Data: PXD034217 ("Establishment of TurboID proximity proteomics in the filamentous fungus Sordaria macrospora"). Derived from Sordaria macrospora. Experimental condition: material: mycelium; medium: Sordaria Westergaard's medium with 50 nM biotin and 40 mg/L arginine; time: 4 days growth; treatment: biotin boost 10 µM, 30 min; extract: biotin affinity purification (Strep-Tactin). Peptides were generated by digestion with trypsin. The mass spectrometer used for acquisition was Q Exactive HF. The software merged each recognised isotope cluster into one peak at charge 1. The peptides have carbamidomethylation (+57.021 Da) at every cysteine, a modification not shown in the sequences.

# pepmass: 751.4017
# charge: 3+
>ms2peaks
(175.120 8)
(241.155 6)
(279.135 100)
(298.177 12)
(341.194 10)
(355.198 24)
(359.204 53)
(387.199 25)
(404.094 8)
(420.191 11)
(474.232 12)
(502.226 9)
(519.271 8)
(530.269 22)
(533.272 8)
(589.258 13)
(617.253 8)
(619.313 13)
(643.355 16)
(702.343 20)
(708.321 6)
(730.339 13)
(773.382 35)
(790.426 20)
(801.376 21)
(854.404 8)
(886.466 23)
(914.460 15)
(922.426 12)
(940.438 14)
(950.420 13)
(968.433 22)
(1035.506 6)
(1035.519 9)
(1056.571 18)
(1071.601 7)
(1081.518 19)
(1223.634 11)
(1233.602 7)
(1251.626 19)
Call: PVWGEIDGLVDPALFIGNSPR
Conf.: highly likely
Elemental formula: C104H158N26O30
Precursor error: +8.7 ppm
Intensity explained: 25%
From protein: Adenylosuccinate lyase (SMACR_05360, A0A8S8ZNG2)
Protein positions: 414-434
Taxon: Sordaria macrospora
What each peak is: [(359.20, "y3"), (387.20, "y7-17^2"), (530.27, "y5"), (790.43, "y7"), (643.36, "y6"), (341.19, "y3-18"), (175.12, "y1"), (854.40, "b8"), (1071.60, "y10")]